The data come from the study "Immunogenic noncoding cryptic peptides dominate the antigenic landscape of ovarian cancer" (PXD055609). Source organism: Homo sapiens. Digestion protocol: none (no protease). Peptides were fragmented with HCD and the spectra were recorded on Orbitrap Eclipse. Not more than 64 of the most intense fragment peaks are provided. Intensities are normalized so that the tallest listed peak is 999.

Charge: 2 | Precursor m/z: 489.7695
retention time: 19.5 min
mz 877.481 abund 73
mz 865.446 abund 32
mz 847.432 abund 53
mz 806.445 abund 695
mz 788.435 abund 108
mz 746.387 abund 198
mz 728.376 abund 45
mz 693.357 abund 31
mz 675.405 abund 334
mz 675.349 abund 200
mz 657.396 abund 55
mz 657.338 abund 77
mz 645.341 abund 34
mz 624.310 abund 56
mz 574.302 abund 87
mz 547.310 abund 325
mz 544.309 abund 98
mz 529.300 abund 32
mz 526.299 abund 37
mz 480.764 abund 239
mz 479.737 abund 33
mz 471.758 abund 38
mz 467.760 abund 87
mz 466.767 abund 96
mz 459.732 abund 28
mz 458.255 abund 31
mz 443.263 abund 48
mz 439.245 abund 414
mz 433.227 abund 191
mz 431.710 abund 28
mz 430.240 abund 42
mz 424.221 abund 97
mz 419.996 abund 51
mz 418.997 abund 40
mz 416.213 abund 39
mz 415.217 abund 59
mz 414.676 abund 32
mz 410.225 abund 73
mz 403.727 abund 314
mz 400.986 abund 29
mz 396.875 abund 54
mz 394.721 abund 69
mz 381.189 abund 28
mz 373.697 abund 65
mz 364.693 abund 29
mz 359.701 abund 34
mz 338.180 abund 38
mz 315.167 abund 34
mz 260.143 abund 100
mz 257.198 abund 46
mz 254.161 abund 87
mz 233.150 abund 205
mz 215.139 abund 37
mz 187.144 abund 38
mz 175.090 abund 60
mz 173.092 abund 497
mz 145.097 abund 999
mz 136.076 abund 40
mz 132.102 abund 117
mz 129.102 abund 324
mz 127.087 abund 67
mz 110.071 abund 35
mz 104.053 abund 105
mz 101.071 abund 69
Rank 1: TAMKKGETL
Confidence: firm, 99%
Formula: C41H75N11O14S | Calculated mass: 977.5216 Da | Precursor error: +2.9 ppm | Matched intensity: 71% | Cleavages seen: 6 of 8 | Protein match: Nucleolar RNA helicase 2 (DDX21, Q9NR30) | Position in protein: 15-23 | Protein's organism: Homo sapiens | Precursor neutral mass: 977.524 Da
Marked peaks: a2 145.097 | y7 806.445 | b2 173.092 | y8(2+) 439.245 | y6 675.405 | y5 547.310 | y7(2+) 403.727 | p-18(2+) 480.764 | y2 233.150 | b7 746.387 | y1 132.102 | y7-18 788.435 | imm. M 104.053 | internal-MK 260.143 | b8(2+) 424.221 | y8 877.481 | y7-18(2+) 394.721 | b7(2+) 373.697 | b8-18(2+) 415.217 | y6-18 657.396 | b8 847.432 | internal-KKGE 443.263 | internal-KK 257.198 | b7-18 728.376 | y8-18(2+) 430.240 | internal-KGET 416.213 | y2-18 215.139 | internal-KGE 315.167 | y5-18 529.300 | b7-18(2+) 364.693